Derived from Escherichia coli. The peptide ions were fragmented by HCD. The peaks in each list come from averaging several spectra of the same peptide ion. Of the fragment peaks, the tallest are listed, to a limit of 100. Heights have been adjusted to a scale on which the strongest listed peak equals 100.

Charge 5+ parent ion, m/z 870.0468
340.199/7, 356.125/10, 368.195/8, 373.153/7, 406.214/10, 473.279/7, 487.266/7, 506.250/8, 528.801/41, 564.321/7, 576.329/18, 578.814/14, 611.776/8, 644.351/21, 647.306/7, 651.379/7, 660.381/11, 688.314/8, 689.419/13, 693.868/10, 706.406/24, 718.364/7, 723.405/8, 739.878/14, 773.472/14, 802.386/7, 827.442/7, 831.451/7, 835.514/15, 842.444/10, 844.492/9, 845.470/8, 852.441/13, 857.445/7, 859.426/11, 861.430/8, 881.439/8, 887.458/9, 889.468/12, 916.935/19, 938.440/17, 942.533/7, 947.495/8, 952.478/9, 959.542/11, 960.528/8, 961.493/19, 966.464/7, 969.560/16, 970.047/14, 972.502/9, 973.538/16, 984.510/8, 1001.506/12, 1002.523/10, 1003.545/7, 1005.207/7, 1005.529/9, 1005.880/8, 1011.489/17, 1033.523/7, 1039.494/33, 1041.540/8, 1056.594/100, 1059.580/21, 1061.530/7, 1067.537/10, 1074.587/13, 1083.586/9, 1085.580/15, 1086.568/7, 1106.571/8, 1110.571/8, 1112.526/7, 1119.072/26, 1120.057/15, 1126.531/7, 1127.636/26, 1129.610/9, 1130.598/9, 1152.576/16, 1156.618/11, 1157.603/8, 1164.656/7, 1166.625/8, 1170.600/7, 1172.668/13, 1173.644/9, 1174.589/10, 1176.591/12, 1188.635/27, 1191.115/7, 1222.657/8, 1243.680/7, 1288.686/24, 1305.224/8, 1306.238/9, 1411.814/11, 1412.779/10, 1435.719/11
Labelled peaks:
internal PGNV 368.195
y3 406.214
b9^2 487.266
y10^2 528.801
y11^2 564.321
y5 576.329
b12^2 644.351
b6 660.381
y6 689.419
b7 773.472
b8 844.492
y9-NH3 942.533
y9 959.542
b9 973.538
b28^3 1002.523
y10 1056.594
b10 1074.587
b20-NH3^2 1086.568
y11 1127.636
b21^2 1130.598
b11-H2O 1170.600
b11 1188.635
b23^2 1222.657
Candidates, best first:
1) KFGVEVIAETNVPLDPN[Deamidated]VHQAIAMVESDDVAPGNVLGIMQK [80%]
2) KFGVEVIAETN[Deamidated]VPLDPNVHQAIAMVESDDVAPGNVLGIMQK [5%]
The peaks do not settle the modification site.
Source protein: Protein GrpE (grpE, P09372)
Residues: 136-176